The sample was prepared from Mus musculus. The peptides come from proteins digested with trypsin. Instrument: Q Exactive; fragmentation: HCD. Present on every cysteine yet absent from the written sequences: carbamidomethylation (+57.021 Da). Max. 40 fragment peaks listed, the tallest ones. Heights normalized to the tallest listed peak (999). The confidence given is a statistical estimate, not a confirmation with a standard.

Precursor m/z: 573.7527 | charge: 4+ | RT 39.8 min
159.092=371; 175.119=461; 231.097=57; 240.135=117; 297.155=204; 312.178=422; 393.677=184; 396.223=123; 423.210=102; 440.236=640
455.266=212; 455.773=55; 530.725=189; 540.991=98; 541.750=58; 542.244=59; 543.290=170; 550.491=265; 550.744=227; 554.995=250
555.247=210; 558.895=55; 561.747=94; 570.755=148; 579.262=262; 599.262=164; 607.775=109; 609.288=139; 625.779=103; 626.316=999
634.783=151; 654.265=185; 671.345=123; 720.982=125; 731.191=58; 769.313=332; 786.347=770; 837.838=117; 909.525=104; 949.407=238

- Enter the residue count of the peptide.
  It has 16 residues.

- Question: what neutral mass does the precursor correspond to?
  By the relation M = (m/z − 1.00728) × 4, M is 2290.982 Da.

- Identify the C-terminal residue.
  The residue is arginine (R).

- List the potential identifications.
  1. EK[+114.0429]VFHTEDDQYCWQHR: 99%

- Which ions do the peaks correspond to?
  * 159.092 = W immonium
* 175.119 = y1
* 231.097 = internal-TE
* 312.178 = y2
* 393.677 = y5++
* 423.210 = y3-NH3
* 440.236 = y3
* 530.725 = y7-NH3++
* 541.750 = b8-H2O++
* 542.244 = b8-NH3++
* 558.895 = y12+++
* 599.262 = b9-H2O++
* 609.288 = y4-NH3
* 626.316 = y4
* 654.265 = y9++
* 769.313 = y11++
* 786.347 = y5
* 837.838 = y12++
* 949.407 = y6

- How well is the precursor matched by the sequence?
  Theoretical m/z 573.7526; mass error +0.1 ppm.

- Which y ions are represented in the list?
  y1, y2, y3, y4, y5, y6, y9, y11 and y12.

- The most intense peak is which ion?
  m/z 626.316 is assigned as y4, that is, the last 4 residues (WQHR), charge 1+.